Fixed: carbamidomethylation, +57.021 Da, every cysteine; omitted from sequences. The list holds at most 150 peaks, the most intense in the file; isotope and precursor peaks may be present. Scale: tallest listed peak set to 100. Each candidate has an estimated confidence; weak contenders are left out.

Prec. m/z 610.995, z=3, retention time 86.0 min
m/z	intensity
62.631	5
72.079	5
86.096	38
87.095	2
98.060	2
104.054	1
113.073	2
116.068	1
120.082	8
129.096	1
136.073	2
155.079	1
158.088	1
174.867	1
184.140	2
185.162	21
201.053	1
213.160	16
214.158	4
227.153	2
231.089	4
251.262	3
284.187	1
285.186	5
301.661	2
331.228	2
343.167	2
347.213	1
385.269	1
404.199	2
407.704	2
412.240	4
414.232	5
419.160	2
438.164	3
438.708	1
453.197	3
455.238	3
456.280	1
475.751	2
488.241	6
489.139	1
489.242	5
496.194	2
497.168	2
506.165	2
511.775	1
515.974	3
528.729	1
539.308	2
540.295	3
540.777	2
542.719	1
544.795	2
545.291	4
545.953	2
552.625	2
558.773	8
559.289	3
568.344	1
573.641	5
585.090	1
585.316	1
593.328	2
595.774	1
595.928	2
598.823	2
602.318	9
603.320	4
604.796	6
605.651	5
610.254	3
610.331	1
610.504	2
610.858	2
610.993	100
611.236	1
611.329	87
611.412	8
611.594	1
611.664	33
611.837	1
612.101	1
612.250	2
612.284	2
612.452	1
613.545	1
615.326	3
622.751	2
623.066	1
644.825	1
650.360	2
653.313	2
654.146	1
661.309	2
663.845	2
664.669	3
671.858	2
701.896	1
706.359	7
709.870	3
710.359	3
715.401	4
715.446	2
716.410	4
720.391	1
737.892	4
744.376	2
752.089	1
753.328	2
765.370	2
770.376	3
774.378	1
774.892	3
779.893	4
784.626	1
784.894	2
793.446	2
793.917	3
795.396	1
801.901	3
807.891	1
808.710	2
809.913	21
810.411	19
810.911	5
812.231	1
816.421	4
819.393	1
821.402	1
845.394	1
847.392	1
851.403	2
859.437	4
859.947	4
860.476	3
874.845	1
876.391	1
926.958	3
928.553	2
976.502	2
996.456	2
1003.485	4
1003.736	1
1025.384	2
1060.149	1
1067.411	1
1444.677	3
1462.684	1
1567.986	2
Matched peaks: y5 (602.318), y5++ (301.661), y6 (715.401), y11++ (604.796), y12++ (653.313), y13++ (709.870), y14++ (774.378), y15++ (809.913), y16++ (859.437), b2 (213.160), b8 (847.392), b10 (1003.485), y3-NH3 (343.167), y12-NH3++ (644.825), y14-H2O++ (765.370), a2 (185.162), imm. V (72.079), imm. L/I (86.096), y5 isotope (603.320), y15++ isotope (810.411), y15++ 2nd isotope (810.911)
First choice: LVAELPEGGVLLLENAR with a calcium ion in place of two protons (+37.947 Da); the site is not settled [0.90]
From protein: Phosphoglycerate kinase (L484_003013, W9QWX1) | Position in protein: 106-122 | Neutral mass: 1829.963 Da

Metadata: Sample: Morus alba. Experimental condition: material: suspension culture cells; extract: total protein, phenol extraction, tryptic digest; treatment: control (unelicited); time: 24 h. Enzymatic digestion was performed using trypsin. Run on 6550 iFunnel Q-TOF LC/MS, fragmented with CID.